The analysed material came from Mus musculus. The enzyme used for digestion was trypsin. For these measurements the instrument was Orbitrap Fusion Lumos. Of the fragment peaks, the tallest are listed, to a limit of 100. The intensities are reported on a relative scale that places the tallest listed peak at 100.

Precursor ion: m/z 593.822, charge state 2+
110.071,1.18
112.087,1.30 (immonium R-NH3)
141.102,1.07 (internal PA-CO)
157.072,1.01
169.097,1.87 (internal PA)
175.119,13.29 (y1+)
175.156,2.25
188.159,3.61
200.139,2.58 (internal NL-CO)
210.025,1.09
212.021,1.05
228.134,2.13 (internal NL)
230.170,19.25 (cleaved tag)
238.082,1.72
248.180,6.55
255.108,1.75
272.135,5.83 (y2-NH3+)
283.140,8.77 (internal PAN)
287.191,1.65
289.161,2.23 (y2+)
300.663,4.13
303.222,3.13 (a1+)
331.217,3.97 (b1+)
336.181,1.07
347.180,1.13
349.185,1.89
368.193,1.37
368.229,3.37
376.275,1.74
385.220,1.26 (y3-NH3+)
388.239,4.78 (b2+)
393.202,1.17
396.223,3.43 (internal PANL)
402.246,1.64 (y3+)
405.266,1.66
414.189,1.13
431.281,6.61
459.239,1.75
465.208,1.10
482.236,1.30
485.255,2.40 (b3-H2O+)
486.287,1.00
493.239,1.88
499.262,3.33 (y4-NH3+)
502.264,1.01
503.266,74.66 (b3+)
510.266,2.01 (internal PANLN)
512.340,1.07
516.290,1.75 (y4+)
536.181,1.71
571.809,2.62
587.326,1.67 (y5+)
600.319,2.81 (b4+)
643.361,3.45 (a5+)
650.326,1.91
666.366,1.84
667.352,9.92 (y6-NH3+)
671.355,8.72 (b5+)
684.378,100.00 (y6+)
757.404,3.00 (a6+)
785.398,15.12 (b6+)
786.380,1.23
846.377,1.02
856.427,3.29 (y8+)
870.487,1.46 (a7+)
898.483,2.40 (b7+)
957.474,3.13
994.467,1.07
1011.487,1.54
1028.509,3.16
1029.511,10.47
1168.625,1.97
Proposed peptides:
* [TMT6plex]-TGDPANLNR (99%)
Formula: C46[13C]4H84N15[15N]O17 | Backbone bonds with an ion: 8 of 8 | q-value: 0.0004 | Order not fixed by the main ion series: none